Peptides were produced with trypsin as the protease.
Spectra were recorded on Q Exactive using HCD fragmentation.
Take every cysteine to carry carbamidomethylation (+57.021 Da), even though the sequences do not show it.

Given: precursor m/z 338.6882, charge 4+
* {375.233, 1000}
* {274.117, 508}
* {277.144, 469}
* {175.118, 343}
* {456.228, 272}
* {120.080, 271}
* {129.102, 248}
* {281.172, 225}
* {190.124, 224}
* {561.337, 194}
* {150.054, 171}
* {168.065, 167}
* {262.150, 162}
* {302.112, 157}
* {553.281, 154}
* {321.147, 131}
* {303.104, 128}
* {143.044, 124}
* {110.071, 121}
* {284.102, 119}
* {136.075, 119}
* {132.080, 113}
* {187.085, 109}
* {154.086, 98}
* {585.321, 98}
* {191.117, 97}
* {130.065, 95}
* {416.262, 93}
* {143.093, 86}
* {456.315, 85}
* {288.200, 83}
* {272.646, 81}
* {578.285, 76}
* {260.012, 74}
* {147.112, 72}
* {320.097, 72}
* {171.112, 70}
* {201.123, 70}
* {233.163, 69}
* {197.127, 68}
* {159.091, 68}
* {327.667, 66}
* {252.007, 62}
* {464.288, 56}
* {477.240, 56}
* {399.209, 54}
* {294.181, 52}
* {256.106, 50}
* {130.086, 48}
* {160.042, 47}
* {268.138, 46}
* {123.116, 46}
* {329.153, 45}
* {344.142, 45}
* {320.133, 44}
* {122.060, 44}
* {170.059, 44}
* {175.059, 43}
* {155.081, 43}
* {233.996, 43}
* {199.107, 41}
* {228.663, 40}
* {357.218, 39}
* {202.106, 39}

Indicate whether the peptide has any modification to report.
No, there is none to report.

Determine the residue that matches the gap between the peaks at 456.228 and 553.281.
Gap: 97.053 | Match: proline (P) | Residue mass: 97.053

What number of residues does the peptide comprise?
Residue count: 12.

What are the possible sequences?
- LKLDDLTPGSHR	0.99

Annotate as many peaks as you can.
[(175.118, "y1"), (399.209, "y3"), (456.228, "y4"), (553.281, "y5"), (277.144, "y5 2+"), (327.667, "y6 2+"), (585.321, "b5"), (268.138, "y5-H2O 2+"), (344.142, "LDD internal"), (110.071, "imm(H)")]